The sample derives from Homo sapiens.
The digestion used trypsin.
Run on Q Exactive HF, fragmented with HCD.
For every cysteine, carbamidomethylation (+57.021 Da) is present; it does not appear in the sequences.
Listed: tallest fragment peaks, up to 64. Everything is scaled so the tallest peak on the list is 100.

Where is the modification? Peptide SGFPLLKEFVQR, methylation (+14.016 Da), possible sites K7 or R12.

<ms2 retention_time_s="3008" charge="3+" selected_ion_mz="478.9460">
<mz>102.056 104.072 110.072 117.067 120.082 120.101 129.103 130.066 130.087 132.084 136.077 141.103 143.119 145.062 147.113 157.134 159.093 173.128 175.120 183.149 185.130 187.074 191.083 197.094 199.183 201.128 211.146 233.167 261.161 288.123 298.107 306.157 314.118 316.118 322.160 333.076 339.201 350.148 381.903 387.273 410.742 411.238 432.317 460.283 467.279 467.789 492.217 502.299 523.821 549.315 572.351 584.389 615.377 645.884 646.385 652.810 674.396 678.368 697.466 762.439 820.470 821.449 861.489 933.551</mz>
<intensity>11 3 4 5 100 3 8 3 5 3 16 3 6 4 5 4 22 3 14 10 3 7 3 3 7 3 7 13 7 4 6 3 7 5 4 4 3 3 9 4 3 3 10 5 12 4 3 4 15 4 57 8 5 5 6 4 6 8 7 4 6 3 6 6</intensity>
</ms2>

There is a fit between y1 at 175.120, y4 at 549.315 and y5 at 678.368 and K7, and none between y1 at 175.120, y4 at 549.315 and y5 at 678.368 and R12. It sits on K7: SGFPLLK(+14.02)EFVQR.

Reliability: 85%
Assignments: 102.056 -> immonium E, 117.067 -> a2, 120.082 -> immonium F, 145.062 -> b2, 175.120 -> y1, 183.149 -> internal PL-CO, 211.146 -> internal PL, 381.903 -> y9^3+, 410.742 -> y6^2+, 467.279 -> y7^2+, 523.821 -> y8^2+, 549.315 -> y4, 572.351 -> y9^2+, 645.884 -> y10^2+, 646.385 -> y10^2+ 13C, 674.396 -> y11^2+, 678.368 -> y5, 820.470 -> y6, 933.551 -> y7